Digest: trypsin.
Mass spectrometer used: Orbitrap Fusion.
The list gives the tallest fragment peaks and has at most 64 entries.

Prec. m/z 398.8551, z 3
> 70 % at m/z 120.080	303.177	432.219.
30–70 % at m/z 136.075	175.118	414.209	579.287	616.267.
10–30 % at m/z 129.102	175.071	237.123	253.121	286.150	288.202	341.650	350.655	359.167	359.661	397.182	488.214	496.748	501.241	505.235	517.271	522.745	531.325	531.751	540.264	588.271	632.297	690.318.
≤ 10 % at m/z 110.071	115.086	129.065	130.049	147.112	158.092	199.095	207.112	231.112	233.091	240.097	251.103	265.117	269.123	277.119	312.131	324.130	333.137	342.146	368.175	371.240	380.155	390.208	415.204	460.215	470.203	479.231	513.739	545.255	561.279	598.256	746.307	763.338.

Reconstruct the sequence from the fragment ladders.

The precursor appears at m/z 398.8551 with charge 3+; its neutral mass is 1193.543 Da.

y-ion ladder, read starting at the C-terminus, from H2O plus a proton (19.018):
y1 175.118: +156.100 = R
y2 303.177: +128.059 = Q
y3 432.219: +129.042 = E
y4 579.287: +147.068 = F
Intact peptide (MH+) less the final y ion: 615.26 = residues left unassigned

Take a proton (1.007) as the start and read the b series from the N-terminus:
b ion 359.167: +358.160 = residues left unassigned
b ion 488.214: +129.047 = E
b ion 616.267: +128.053 = Q
b ion 763.338: +147.071 = F
The gap from the last b ion to the whole peptide (MH+, less water) is 413.20, which corresponds to residues left unassigned

So far the sequence reads [gap 358.160]EQFEQR, with masses in place of the unread parts.

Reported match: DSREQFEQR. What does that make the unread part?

358.160: DSR, 358.160 by calculation
Its calculated mass is 1193.543 Da, and the precursor gives 1193.543.

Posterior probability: 0.99
Explained peaks:
120.080  immonium F
158.092  y1-NH3
175.071  a2
175.118  y1
277.119  internal FE
286.150  y2-NH3
303.177  y2
359.167  b3
414.209  y3-H2O
432.219  y3
460.215  a4
470.203  b4-H2O
488.214  b4
496.748  y7²⁺
501.241  internal SREQ
531.751  y8-NH3²⁺
540.264  y8²⁺
561.279  y4-H2O
579.287  y4
588.271  a5
598.256  b5-H2O
616.267  b5
690.318  y5-NH3
746.307  b6-NH3
763.338  b6